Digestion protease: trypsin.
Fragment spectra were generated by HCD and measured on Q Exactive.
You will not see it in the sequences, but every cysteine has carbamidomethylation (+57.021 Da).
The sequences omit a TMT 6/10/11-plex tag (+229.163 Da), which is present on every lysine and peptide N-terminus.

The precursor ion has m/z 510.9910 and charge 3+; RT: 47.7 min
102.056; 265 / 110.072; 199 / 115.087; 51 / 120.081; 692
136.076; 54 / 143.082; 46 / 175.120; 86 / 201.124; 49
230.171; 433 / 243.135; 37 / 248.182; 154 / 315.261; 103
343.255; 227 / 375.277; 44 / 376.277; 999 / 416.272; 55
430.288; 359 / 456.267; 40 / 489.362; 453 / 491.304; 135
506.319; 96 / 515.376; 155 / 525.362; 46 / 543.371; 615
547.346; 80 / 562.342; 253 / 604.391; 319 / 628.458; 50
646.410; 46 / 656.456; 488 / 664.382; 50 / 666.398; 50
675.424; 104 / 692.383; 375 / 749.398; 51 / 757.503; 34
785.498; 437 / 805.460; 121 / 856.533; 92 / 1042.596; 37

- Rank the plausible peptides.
  LSLLEAADLK (confidence 0.99)

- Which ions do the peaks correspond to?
  102.056 is imm. E, 115.087 is AA-CO internal, 143.082 is AA internal, 201.124 is SL internal, 230.171 is tag ion, 243.135 is LE internal, 315.261 is a1, 343.255 is b1, 376.277 is y1, 430.288 is b2, 489.362 is y2, 515.376 is a3, 525.362 is b3-H2O, 543.371 is b3, 604.391 is y3, 628.458 is a4, 656.456 is b4, 675.424 is y4, 757.503 is a5, 785.498 is b5, 856.533 is b6, 1042.596 is b8

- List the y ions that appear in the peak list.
  y1, y2, y3 and y4.

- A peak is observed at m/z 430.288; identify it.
  The peak at m/z 430.288 is assigned to b2, which represents the first 2 residues (LS), charge 1+.

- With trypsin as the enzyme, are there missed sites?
  None present.